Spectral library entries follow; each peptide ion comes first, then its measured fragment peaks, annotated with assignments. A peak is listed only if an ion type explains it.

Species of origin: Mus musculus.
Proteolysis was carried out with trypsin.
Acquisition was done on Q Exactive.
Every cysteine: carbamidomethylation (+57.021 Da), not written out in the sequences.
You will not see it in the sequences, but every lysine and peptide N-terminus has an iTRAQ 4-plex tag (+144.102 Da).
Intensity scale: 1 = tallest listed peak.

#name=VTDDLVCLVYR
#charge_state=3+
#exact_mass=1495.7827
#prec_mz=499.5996
m/z | intensity | Annotation
:--- | :--- | :---
133.04 | 0.11 | Imm-C(cam)
136.08 | 0.11 | Imm-Y
145.11 | 0.28 | tag ion
175.12 | 0.26 | y1
321.15 | 0.09 | y2-17
338.18 | 0.11 | y2
373.19 | 0.07 | int LVC
437.25 | 0.23 | y3
460.25 | 0.15 | b3
550.34 | 0.24 | y4
575.28 | 1.00 | b4
688.36 | 0.35 | b5
710.37 | 0.57 | y5
END
Match confidence: secure

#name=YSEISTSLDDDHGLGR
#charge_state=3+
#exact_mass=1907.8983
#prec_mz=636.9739
m/z | intensity | Annotation
:--- | :--- | :---
110.07 | 0.27 | Imm-H
136.08 | 0.15 | Imm-Y
145.11 | 0.22 | tag ion
158.09 | 0.09 | y1-17
175.12 | 0.38 | y1
232.14 | 0.12 | y2
270.16 | 0.24 | y5(2+)
308.17 | 0.19 | b1
345.22 | 0.11 | y3
395.20 | 0.10 | b2
402.25 | 0.59 | y4
442.70 | 0.11 | y8(2+)
496.25 | 0.10 | a3
524.25 | 1.00 | b3
539.30 | 0.89 | y5
654.33 | 0.26 | y6
706.35 | 0.30 | b5-18
724.36 | 0.18 | b5
769.36 | 0.26 | y7
807.40 | 0.13 | b6-18
884.39 | 0.46 | y8
997.47 | 0.19 | y9
1084.50 | 0.16 | y10
1272.58 | 0.12 | y12
END
Match confidence: secure

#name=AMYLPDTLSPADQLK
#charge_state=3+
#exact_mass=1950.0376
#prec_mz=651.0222
m/z | intensity | Annotation
:--- | :--- | :---
136.08 | 0.19 | Imm-Y
141.10 | 0.16 | int PA-28
145.11 | 0.24 | tag ion
169.10 | 0.18 | int PA
213.09 | 0.15 | int PD
284.12 | 0.13 | int PAD
291.21 | 0.64 | y1
347.19 | 0.22 | b2
404.30 | 0.31 | y2
408.24 | 0.20 | y6(2+)
482.26 | 0.34 | a3
510.25 | 1.00 | b3
515.33 | 0.27 | y3-17
532.36 | 0.21 | y3
595.34 | 0.19 | a4
623.34 | 1.00 | b4
647.39 | 0.26 | y4
718.42 | 0.24 | y5
815.47 | 0.52 | y6
835.41 | 0.17 | b6
902.51 | 0.18 | y7
END
Match confidence: secure